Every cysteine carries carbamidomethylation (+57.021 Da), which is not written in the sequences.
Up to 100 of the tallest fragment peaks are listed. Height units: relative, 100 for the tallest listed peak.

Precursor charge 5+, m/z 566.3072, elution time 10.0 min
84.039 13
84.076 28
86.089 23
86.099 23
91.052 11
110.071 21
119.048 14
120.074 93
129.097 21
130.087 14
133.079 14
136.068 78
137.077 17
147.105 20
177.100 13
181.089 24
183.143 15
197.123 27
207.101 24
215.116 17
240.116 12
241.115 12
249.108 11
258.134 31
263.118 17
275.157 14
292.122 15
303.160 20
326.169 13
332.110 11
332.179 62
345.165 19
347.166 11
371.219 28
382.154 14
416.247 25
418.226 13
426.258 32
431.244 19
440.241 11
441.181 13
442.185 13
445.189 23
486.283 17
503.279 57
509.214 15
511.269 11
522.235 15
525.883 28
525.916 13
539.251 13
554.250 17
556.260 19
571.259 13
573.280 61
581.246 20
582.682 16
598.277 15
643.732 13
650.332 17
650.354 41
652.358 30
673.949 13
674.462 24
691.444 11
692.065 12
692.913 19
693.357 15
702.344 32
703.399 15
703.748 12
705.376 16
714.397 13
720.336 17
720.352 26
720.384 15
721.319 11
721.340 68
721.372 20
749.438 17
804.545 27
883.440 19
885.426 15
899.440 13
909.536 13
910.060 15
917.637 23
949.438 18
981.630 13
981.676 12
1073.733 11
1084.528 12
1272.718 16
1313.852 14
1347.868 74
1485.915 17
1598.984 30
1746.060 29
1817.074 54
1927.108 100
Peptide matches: no peptide assigned
Precursor neutral mass: 2826.500 Da

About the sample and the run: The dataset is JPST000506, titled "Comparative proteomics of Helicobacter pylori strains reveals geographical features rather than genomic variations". Proteins were digested with trypsin.